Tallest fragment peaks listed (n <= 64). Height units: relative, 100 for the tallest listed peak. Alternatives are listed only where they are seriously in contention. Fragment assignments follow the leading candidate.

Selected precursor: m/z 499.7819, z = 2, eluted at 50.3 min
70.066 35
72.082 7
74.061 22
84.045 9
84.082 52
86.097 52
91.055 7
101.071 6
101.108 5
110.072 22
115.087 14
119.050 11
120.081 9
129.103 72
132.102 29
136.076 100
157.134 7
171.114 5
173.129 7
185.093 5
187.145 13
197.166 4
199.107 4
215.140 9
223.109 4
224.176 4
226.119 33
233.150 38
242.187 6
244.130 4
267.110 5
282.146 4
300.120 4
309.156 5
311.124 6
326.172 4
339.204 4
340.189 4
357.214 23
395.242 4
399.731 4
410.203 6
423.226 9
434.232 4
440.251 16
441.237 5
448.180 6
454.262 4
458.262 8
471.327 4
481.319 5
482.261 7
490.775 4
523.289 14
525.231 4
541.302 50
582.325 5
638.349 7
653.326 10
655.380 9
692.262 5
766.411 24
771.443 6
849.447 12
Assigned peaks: [(132.102, "y1"), (233.150, "y2"), (458.262, "y4"), (242.187, "b2"), (357.214, "b3"), (454.262, "b4"), (541.302, "b5"), (638.349, "b6"), (766.411, "b7"), (434.232, "b8²⁺"), (215.140, "y2-H2O"), (440.251, "y4-H2O"), (441.237, "y4-NH3"), (224.176, "b2-H2O"), (339.204, "b3-H2O"), (340.189, "b3-NH3"), (523.289, "b5-H2O"), (849.447, "b8-H2O"), (101.108, "a1"), (490.775, "precursor-H2O²⁺"), (185.093, "internal PS"), (226.119, "internal PQ"), (282.146, "internal PSP"), (300.120, "internal DPS"), (326.172, "internal LDP"), (410.203, "internal PSPQ"), (70.066, "immonium P"), (74.061, "immonium T"), (84.045, "immonium Q-NH3"), (84.082, "immonium K-NH3"), (86.097, "immonium L/I"), (101.071, "immonium Q")]
ID: KLDPSPQTI [99%]
Mods: none
Precursor error: +4.8 ppm
Explained intensity: 57%
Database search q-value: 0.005
Protein match: Eukaryotic translation initiation factor 4 gamma 2 (EIF4G2, P78344)
Position in protein: 742-750
Precursor neutral mass: 997.549 Da
Residues whose order the peaks leave open: K1-L2

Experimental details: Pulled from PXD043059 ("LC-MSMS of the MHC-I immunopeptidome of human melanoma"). Sample: Homo sapiens. Conditions of this sample: extract: MHC class I immunoprecipitated peptides. These peptides were analyzed without prior protease digestion. Instrument for these spectra: orbitrap.